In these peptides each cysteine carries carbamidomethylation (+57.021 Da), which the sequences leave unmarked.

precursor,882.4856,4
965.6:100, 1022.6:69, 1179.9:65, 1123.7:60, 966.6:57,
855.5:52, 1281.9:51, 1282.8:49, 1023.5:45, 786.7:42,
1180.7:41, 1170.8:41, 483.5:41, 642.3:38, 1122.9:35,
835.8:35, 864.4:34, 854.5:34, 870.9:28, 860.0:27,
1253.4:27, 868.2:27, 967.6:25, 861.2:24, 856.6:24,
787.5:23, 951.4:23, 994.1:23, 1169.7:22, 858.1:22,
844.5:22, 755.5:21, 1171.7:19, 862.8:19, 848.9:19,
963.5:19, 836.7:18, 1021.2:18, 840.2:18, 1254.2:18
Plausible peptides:
1. YLAPTILTDVDPNSKVMQEEIFGPILPIVSVK (fairly confident)
Modified residues: none
Chemical formula: C163H264N36O48S
Error: +2.5 ppm
Cleavages seen: 8 of 31
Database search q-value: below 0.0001
Fragment annotation: [(642.3, "y6"), (755.5, "y7"), (965.6, "y9"), (483.5, "y9²⁺"), (1022.6, "y10"), (1169.7, "y11"), (1282.8, "y12"), (864.4, "b16²⁺"), (994.1, "b18²⁺"), (1122.9, "b20²⁺"), (1179.9, "b21²⁺"), (1253.4, "b22²⁺"), (1281.9, "b23²⁺"), (1170.8, "b21-H2O²⁺"), (855.5, "b8-H2O or b16-H2O²⁺"), (966.6, "y9 13C"), (1023.5, "y10 13C")]

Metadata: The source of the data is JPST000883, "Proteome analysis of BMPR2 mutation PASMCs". Taxon: Mus musculus. The sample: material: pulmonary artery smooth muscle cells; treatment: hypoxia. The protein sample was treated with trypsin for digestion. The instrument was Orbitrap Fusion ETD. The fragment scans are low resolution (about ±0.5 m/z).